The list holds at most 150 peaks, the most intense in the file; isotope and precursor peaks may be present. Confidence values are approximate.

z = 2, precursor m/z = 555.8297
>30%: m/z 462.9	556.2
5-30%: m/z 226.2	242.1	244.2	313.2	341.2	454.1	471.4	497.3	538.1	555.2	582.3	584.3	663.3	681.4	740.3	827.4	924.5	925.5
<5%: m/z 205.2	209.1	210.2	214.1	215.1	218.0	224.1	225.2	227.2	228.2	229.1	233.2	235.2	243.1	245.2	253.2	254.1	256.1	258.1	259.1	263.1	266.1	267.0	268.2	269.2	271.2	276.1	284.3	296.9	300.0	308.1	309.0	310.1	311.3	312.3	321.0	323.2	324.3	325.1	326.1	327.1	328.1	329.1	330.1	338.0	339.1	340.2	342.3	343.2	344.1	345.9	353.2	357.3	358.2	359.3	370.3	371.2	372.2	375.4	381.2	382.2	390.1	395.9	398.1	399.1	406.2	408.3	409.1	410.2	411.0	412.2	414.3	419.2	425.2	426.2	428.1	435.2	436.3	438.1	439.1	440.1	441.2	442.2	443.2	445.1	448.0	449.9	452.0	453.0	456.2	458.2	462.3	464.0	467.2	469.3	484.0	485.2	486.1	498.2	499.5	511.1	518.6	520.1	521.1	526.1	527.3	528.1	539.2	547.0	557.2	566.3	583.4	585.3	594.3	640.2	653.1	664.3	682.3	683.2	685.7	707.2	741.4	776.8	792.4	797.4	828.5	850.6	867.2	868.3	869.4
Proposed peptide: GEPSGVIKVPK (0.99)
Monoisotopic mass: 1109.6445 Da | Mass error: +0.3 ppm | Intensity explained: 29% | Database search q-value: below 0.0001 | From protein: Quinolinate synthase (nadA, Q9KWZ1) | Residues: 341-351 | Organism: Bacillus subtilis | Observed mass: 1109.645 Da
Annotation: {"244.2": "y2", "343.2": "y3", "471.4": "y4", "584.3": "y5", "740.3": "y7", "827.4": "y8", "924.5": "y9", "462.9": "y9^2+", "226.2": "y2-H2O", "585.3": "y5 M+1", "741.4": "y7 M+1", "828.5": "y8 M+1"}

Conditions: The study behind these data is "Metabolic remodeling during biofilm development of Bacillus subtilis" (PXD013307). The specimen is from Bacillus subtilis subsp. subtilis NCIB 3610 = ATCC 6051 = DSM 10. Conditions of this sample: strain: NCIB 3610; material: pellicle biofilm cells; time: 32 h. The proteins were cleaved with trypsin. Fragmented by HCD. The fragment scans are low resolution (about ±0.5 m/z).